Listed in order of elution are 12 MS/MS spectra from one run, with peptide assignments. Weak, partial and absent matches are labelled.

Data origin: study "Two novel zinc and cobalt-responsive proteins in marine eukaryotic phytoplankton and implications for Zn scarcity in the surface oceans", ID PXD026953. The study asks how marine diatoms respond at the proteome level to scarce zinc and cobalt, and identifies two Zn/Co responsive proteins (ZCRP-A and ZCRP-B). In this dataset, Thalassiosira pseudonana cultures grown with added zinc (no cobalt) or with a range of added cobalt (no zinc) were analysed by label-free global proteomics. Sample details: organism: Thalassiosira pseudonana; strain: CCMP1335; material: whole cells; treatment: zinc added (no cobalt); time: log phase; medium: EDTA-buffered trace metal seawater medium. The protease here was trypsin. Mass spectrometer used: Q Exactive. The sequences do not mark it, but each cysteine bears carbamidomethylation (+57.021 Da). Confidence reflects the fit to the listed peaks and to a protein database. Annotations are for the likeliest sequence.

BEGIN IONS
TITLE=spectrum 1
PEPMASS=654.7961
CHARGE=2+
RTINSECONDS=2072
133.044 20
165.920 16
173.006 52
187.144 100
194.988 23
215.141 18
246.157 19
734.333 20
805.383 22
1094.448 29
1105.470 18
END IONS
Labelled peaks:
y2 +AR: 246.157
y7: 734.333
y8 +A: 805.383
y10 +CE: 1094.448
b2 +TI: 215.141
a2: 187.144
immonium C(cam): 133.044
Peptide: TICEATQSGDAR (confidence 0.90)
Chemical formula: C50H85N17O22S
Explained intensity: 67%
Protein: Importin beta-1 subunit-like protein (THAPSDRAFT_12810, B8C0H0)
Order not shown by the fragments: T1-I2, C3-E4, T6-D10, A11-R12

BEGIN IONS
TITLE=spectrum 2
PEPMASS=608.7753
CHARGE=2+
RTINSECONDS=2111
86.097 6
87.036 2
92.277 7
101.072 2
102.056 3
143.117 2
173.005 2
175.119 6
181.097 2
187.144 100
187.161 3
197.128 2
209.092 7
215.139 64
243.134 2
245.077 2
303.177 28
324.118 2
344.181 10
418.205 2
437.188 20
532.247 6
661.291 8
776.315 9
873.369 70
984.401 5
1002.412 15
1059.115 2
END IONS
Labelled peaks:
y1 +R: 175.119
y2 +Q: 303.177
y3 +D: 418.205
y4 +N: 532.247
y5 +E: 661.291
y6 +D: 776.315
y7 +P: 873.369
y7^2: 437.188
y8 +E: 1002.412
b2 +TL: 215.139
b3 +E: 344.181
y8-H2O: 984.401
b2-H2O: 197.128
a2: 187.144
int LE: 243.134
int DE: 245.077
immonium L/I: 86.097
immonium Q: 101.072
immonium E: 102.056
Peptide: TLEPDENDQR (confidence 0.99)
Chemical formula: C48H77N15O22
Explained intensity: 93%
Protein: Uncharacterized protein (THAPSDRAFT_25840, B8CG97)
Order not shown by the fragments: T1-L2

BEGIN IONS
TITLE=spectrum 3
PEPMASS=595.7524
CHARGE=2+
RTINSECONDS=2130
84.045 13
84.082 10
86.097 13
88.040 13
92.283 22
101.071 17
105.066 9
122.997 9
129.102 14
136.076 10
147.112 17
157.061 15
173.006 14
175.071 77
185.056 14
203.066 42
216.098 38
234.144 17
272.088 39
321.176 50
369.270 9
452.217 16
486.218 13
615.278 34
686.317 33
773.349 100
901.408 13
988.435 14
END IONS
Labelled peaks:
y1 +K: 147.112
y2 +S: 234.144
y3 +S: 321.176
y4 +M: 452.217
y5 +Y: 615.278
y6 +A: 686.317
y7 +S: 773.349
y8 +Q: 901.408
y9 +S: 988.435
b2 +DS: 203.066
y1-H2O: 129.102
b2-H2O: 185.056
b3-H2O: 272.088
a1: 88.040
a2: 175.071
int SQ: 216.098
immonium Q-NH3: 84.045
immonium K-NH3: 84.082
immonium Q: 101.071
immonium Y: 136.076
Peptide: DSSQSAYMSSK (confidence 0.99)
Chemical formula: C47H75N13O21S
Explained intensity: 85%
Protein: HSP90 family member (HSP90_1, B8C637)
Order not shown by the fragments: D1-S2

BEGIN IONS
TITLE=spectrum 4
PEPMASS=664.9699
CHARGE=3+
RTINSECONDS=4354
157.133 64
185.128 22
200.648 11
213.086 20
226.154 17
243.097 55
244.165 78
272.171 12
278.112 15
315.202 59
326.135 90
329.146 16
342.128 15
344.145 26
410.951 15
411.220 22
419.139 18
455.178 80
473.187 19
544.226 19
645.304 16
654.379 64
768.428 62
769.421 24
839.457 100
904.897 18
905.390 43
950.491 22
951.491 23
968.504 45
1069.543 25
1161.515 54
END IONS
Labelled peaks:
y2 +PR: 272.171
y9: 1161.515
y10^2 +K: 645.304
y15^2: 904.897
b2 +AI: 185.128
a2: 157.133
Peptide: AIEDSGMKPEEYQENPR (confidence 0.90)
Chemical formula: C83H129N23O32S
Explained intensity: 16%
Protein: Nodulation protein E (THAPSDRAFT_12152, B8CGL7)
Order not shown by the fragments: A1-I2, E3-M7, P9-N15, P16-R17

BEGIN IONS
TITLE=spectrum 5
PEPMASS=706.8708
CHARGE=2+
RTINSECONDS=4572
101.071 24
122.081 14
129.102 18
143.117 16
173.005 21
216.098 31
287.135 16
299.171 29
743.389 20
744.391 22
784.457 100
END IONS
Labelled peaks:
y7: 784.457
b2 +SQ: 216.098
b3 +A: 287.135
y1-H2O: 129.102
immonium Q: 101.071
Peptide: SQAENVPAIEVQK (confidence 0.90)
Chemical formula: C60H101N17O22
Explained intensity: 61%
Protein: Uncharacterized protein (THAPSDRAFT_6089, B8C5I7)
Order not shown by the fragments: S1-Q2, E4-V6, P7-K13

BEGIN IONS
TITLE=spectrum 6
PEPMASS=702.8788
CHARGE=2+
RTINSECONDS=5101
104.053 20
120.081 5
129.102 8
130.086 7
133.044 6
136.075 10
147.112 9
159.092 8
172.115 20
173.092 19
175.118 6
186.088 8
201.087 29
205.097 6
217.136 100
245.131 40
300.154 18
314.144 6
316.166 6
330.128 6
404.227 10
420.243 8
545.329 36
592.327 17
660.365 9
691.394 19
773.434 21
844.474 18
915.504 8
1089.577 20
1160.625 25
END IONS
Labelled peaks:
y1 +K: 147.112
y4 +TAT: 420.243
y6 +TA: 592.327
y7 +V: 691.394
y11: 1089.577
y12 +A: 1160.625
b2 +MI: 245.131
b3 +A: 316.166
y1-H2O: 129.102
y1-NH3: 130.086
a2: 217.136
int TA: 173.092
int AN: 186.088
immonium M: 104.053
Peptide: MIANGNIVTATATK (confidence 0.90)
Chemical formula: C59H105N17O20S
Explained intensity: 58%
Protein: PDZ domain-containing protein (THAPSDRAFT_21595, B8BWS4)
Order not shown by the fragments: M1-I2, N4-I7, T9-A10, T11-T13

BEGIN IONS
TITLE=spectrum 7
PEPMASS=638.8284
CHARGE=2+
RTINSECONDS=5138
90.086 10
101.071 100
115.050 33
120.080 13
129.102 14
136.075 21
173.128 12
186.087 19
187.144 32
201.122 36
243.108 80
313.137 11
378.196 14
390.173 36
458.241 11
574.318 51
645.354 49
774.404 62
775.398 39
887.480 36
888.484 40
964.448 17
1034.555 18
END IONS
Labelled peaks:
y4: 378.196
y6 +PV: 574.318
y7 +A: 645.354
y8 +E: 774.404
y9 +L: 887.480
y10 +F: 1034.555
b2 +GG: 115.050
b3 +Q: 243.108
b4 +F: 390.173
y1-H2O: 129.102
int GQ: 186.087
immonium Q: 101.071
immonium F: 120.080
y9 M+1: 888.484
Peptide: GGQFLEAPVSGSK (confidence 0.99)
Chemical formula: C56H89N15O19
Explained intensity: 75%
Protein: 3-hydroxyisobutyrate dehydrogenase (THAPSDRAFT_2669, B8BV12)
Order not shown by the fragments: P8-V9, S10-K13

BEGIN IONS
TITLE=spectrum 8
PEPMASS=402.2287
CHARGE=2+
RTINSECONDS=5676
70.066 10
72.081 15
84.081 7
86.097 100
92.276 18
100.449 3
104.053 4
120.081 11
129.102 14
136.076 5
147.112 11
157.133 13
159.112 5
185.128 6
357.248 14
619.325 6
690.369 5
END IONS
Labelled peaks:
y1 +K: 147.112
y3 +PI: 357.248
y5 +MM: 619.325
y6 +A: 690.369
b2 +IA: 185.128
y1-H2O: 129.102
a2: 157.133
immonium P: 70.066
immonium K-NH3: 84.081
immonium L/I: 86.097
immonium M: 104.053
Peptide: IAMMPIK (confidence 0.95)
Chemical formula: C36H66N8O8S2
Explained intensity: 77%
Order not shown by the fragments: P5-I6

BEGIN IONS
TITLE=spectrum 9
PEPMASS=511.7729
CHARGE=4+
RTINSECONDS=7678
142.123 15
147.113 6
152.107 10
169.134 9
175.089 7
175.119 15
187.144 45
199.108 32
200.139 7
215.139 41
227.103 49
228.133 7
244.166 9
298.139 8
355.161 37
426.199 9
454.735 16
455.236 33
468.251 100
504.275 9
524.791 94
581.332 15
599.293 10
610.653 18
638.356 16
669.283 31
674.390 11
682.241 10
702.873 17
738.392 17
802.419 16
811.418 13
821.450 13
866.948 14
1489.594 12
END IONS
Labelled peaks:
y1 +R: 175.119
y7: 821.450
y8^2 +N: 468.251
y9^2 +I: 524.791
y10^2 +I: 581.332
y11^2 +N: 638.356
y12^2 +E: 702.873
y13^2 +A: 738.392
y14^2 +Q: 802.419
y15^2 +E: 866.948
y16^3 +P: 610.653
b2 +LT: 215.139
a2: 187.144
int TP: 199.108
int NI-CO: 200.139
int PE: 227.103
int NI: 228.133
int PEQ: 355.161
int PEQA: 426.199
int PEQAEN: 669.283
Peptide: LTPEQAENIINAAHRPNR (confidence 0.99)
Chemical formula: C86H142N30O28
Explained intensity: 77%
Protein: Uncharacterized protein (THAPSDRAFT_4819, B8C0D8)
Order not shown by the fragments: L1-T2, A12-N17

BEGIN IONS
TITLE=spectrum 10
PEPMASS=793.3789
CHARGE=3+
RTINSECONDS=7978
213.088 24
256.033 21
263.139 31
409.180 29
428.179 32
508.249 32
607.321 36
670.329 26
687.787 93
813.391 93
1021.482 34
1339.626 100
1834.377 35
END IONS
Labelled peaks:
y7: 813.391
y12: 1339.626
y12^2: 670.329
b4: 409.180
b5 +V: 508.249
b6 +V: 607.321
b10-H2O: 1021.482
int PSQD: 428.179
Peptide: AAHEVVMDSVPSQDVTAYTAMR (confidence 0.60)

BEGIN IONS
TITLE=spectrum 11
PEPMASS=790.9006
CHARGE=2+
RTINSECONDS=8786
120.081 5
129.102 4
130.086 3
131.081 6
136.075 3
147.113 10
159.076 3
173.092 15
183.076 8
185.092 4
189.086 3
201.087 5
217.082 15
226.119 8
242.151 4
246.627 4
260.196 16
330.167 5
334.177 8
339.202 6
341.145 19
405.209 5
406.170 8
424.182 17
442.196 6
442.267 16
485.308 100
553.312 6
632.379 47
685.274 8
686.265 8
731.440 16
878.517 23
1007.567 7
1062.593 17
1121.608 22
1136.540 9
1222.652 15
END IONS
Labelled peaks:
y1 +K: 147.113
y2 +I: 260.196
y4 +PQ: 485.308
y5 +F: 632.379
y6 +V: 731.440
y7 +F: 878.517
y8 +E: 1007.567
y9 +N: 1121.608
y10 +T: 1222.652
b2 +EA: 201.087
y1-H2O: 129.102
y1-NH3: 130.086
b2-H2O: 183.076
b4-H2O: 341.145
b5-H2O: 442.196
b7-H2O: 685.274
b7-NH3: 686.265
a2: 173.092
int GT-CO: 131.081
int GT: 159.076
int PQ: 226.119
int QI: 242.151
int PQI: 339.202
immonium F: 120.081
Peptide: EAGTTNEFVFPQIK (confidence 0.99)
Chemical formula: C72H109N17O23
Explained intensity: 75%
Order not shown by the fragments: E1-A2, G3-T4, P11-Q12

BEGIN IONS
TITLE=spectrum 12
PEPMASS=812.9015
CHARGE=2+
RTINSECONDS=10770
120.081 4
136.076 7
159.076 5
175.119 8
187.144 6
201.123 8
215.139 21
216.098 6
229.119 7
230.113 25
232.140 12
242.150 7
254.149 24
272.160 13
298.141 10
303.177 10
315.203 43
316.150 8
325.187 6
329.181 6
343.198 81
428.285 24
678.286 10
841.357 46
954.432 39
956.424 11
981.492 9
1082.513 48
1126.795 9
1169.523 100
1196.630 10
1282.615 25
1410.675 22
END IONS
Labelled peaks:
y1 +R: 175.119
y2 +G: 232.140
y3 +A: 303.177
y6 +DEM: 678.286
y7 +Y: 841.357
y8 +L: 954.432
y9 +Q: 1082.513
y10 +S: 1169.523
y11 +I: 1282.615
y13 +GA: 1410.675
b2 +LT: 215.139
b3 +G: 272.160
b4 +A: 343.198
b3-H2O: 254.149
b4-H2O: 325.187
a2: 187.144
a4: 315.203
int TG: 159.076
int IS: 201.123
int SQ: 216.098
int TGA: 230.113
int QL: 242.150
int ISQ: 329.181
immonium Y: 136.076
Peptide: LTGAISQLYDEMAGR (confidence 0.99)
Chemical formula: C69H113N19O24S
Explained intensity: 86%
Protein: 60S ribosomal protein L18a (RL18a, B8BZG7)
Order not shown by the fragments: L1-T2, D10-M12